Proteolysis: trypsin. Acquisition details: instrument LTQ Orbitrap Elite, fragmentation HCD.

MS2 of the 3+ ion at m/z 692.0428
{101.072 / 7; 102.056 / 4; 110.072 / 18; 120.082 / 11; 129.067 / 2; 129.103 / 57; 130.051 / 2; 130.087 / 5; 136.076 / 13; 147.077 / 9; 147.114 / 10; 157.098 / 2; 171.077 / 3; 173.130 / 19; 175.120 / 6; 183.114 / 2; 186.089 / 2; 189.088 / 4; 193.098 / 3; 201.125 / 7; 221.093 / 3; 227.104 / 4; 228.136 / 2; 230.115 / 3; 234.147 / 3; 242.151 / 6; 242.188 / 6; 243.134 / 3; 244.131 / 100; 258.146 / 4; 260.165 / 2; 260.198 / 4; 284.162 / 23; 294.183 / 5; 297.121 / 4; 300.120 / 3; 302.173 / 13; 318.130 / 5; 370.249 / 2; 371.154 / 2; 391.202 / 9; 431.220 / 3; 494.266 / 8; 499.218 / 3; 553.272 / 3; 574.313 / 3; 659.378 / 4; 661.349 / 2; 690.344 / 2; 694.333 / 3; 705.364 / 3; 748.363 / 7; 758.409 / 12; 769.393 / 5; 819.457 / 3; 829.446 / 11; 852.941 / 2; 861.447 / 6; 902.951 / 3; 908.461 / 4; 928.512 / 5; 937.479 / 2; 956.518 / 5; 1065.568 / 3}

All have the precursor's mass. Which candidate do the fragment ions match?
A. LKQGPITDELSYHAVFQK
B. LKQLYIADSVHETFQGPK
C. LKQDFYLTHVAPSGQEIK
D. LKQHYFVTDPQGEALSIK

The answer is LKQDFYLTHVAPSGQEIK, option C.

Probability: 99%
Peak annotations: Imm-Q 101.072 | Imm-E 102.056 | Imm-H 110.072 | Imm-F 120.082 | y1-18 129.103 | y1-17 130.087 | Imm-Y 136.076 | y1 147.114 | b2 242.188 | y2 260.198 | b3 370.249 | internal PSGQE 499.218 | y5 574.313 | y6 661.349 | y7 758.409 | y8 829.446 | y15(2+) 852.941 | y16-17(2+) 908.461 | y9 928.512 | y10 1065.568